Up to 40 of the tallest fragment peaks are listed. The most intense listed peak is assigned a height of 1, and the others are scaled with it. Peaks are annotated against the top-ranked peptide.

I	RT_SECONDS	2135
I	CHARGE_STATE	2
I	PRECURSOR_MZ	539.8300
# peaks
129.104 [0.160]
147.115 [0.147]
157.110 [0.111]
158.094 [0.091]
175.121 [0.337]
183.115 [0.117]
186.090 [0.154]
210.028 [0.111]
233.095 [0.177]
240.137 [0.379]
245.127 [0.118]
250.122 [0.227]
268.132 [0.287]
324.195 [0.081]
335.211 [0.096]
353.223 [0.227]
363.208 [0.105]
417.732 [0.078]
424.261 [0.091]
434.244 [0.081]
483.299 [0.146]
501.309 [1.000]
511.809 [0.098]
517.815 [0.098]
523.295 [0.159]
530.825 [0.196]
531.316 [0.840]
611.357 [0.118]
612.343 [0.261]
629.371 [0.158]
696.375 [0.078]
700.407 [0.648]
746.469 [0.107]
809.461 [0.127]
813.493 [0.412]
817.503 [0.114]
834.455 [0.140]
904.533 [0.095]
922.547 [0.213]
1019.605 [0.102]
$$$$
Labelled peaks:
175.121  y1 +R
696.375  y6
809.461  y7 +L
922.547  y8 +L
746.469  b6
817.503  b7 +A
904.533  b8 +S
157.110  y1-H2O
158.094  y1-NH3
245.127  y2-NH3
530.825  parent-H2O++
531.316  parent-NH3++
Suggested sequence: RLLYTVASR
ID confidence: confident
Calculated monoisotopic mass: 1077.6295 Da
Neutral mass: 1077.645 Da

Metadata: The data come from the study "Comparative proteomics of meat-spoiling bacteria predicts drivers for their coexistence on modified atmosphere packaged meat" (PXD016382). The proteins were cleaved with trypsin. Peptides were fragmented with HCD and the spectra were recorded on Q Exactive HF-X.